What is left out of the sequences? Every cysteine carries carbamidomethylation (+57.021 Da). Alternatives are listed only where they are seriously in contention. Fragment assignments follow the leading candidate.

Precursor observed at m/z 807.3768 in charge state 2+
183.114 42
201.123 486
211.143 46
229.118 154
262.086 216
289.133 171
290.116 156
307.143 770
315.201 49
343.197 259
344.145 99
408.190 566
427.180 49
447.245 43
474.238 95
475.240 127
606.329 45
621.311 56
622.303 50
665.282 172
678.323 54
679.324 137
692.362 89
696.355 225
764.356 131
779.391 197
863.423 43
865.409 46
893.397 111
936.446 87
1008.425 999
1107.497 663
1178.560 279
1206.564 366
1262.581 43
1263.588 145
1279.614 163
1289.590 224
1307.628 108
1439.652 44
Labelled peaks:
- y2, 307.143
- y3, 408.190
- y5, 606.329
- b2, 229.118
- b3, 344.145
- b6, 764.356
- b7, 893.397
- b8, 1008.425
- b9, 1107.497
- b10, 1206.564
- y2-H2O, 289.133
- y2-NH3, 290.116
- b4-H2O, 427.180
- b11-H2O, 1289.590
- a2, 201.123
- a7, 865.409
- a10, 1178.560
- internal TC, 262.086
Peptide matches:
* DLDTYREDVVTCK: high
Monoisotopic mass: 1612.7403 Da
Error: -0.8 ppm
Share of listed intensity explained: 71%
Backbone bonds with an ion: 8 of 12
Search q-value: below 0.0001
Protein match: Uncharacterized protein (LMXM_31_0010, E9B2C1)
Precursor neutral mass: 1612.739 Da

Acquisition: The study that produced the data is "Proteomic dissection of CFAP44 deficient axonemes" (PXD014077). Species: Leishmania mexicana MHOM/GT/2001/U1103. Promastigotes extracted with 1% octylglucoside, then 1M NaCl; flagellar skeletons purified by sucrose gradient centrifugation; FASP tryptic digestion; LC-MS/MS on Q Exactive; label-free quantitation (SINQ). The sample: strain: MHOM/GT/2001/U1103 Cas9 T7; material: flagellar skeletons (axonemes) of promastigotes; genotype: parental (Cas9 T7); extract: detergent- and salt-insoluble flagellar skeleton fraction. Cleavage enzyme: trypsin. The fragmentation method was HCD, and the measurements were made on Q Exactive.